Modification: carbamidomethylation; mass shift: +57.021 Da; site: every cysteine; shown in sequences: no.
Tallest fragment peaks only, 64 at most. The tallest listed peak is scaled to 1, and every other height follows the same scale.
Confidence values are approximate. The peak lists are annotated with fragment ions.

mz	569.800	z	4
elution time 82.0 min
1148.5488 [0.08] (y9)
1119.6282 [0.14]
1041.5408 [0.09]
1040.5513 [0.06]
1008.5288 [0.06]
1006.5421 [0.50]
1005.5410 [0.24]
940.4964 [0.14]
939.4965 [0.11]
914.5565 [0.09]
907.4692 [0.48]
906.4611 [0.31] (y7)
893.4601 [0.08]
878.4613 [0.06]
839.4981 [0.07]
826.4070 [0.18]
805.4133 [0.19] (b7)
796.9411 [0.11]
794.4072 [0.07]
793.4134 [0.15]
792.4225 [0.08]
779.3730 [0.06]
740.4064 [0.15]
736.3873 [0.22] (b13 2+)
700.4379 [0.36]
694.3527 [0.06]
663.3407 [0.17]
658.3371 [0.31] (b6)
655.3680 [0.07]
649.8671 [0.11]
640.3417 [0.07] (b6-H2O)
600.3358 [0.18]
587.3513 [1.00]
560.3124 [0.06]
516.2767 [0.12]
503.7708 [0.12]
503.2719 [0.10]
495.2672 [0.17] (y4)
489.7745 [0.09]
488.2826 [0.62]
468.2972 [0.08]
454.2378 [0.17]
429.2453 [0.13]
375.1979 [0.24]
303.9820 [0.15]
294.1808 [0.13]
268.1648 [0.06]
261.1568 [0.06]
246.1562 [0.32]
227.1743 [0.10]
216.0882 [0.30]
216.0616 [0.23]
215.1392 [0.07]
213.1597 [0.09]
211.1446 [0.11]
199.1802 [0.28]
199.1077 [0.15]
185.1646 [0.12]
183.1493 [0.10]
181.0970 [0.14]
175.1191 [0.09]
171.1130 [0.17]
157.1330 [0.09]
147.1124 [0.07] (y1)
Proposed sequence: KLGTEEFPLINQTFYPNHK
P(correct): 90%
Alternative assignments: none close
PTMs: none
Formula: C106H158N26O30
Calculated monoisotopic mass: 2275.1637 Da
Cleavages seen: 7 of 18
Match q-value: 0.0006
Organism: Bos taurus
Measured neutral mass: 2275.171 Da
Residues the ladder does not order: K1-E6, P8-I10, N11-Q12, F14-Y15, P16-H18
Probably mixed in: LLAEHEVNVLVLEAR/3 at m/z 568.99, with y1 (175.1191); b2 (227.1743); y2 (246.1562); y3 (375.1979); y4 (488.2826); y5 (587.3513); y6 (700.4379); b7 (792.4225); b9 (1005.5410)

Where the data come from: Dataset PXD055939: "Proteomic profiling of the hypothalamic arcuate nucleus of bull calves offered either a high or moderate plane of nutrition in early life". Organism of origin: Bos taurus. Sample conditions: material: hypothalamic arcuate nucleus. Protein digestion was performed with trypsin. Spectra from Q Exactive HF, fragmentation method HCD.